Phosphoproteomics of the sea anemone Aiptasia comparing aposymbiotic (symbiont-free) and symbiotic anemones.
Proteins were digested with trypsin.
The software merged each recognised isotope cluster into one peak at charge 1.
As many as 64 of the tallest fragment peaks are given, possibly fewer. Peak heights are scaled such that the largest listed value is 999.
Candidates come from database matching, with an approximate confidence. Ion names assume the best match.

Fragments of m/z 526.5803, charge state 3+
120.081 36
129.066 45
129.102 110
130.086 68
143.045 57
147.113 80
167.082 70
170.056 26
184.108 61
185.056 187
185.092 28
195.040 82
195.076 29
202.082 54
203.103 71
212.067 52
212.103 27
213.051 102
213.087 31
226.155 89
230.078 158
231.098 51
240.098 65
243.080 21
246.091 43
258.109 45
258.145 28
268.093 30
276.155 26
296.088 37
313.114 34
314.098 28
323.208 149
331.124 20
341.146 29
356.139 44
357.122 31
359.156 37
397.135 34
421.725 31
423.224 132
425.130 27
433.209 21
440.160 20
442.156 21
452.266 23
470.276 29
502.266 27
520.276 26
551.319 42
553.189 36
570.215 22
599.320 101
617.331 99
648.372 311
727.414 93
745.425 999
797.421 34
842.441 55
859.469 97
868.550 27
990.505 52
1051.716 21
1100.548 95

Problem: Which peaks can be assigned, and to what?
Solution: y1 +K (147.113); y2 +E (276.155); y3 +F (423.224); y4 +K (551.319); y5 +P (648.372); y6 +P (745.425); y7 +N (859.469); y8 +M (990.505); b2 +DN (230.078); b3 +T (331.124); y1-H2O (129.102); y1-NH3 (130.086); y2-H2O (258.145); y6-H2O (727.414); y7-NH3 (842.441); y7-NH3^2 (421.725); y9-H2O (1100.548); b2-H2O (212.067); b2-NH3 (213.051); b3-H2O (313.114); b3-NH3 (314.098); b4-H2O (442.156); b5-H2O (570.215); a2 (202.082); internal NP-CO (184.108); internal TE-CO (203.103); internal NP (212.103); internal TE-H2O (213.087); internal PK (226.155); internal TE (231.098); internal EQ-H2O (240.098); internal MN (246.091); internal EQ (258.109); internal PPK (323.208); internal TEQ-H2O (341.146); internal TEQ (359.156); internal PPKF (470.276); internal PKFE (502.266); internal PPKFE (599.320); immonium F (120.081)

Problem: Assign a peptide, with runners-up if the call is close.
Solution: DNTEQMNPPKFEK, firm

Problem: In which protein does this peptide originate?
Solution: Myosin heavy chain (A0A913XA98), residues 68 to 80 (other genes whose proteins hold it: 1).

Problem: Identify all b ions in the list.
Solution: b2 and b3.

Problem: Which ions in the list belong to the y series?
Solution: y1, y2, y3, y4, y5, y6, y7 and y8.

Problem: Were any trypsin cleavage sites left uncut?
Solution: It contains 1, located after K10.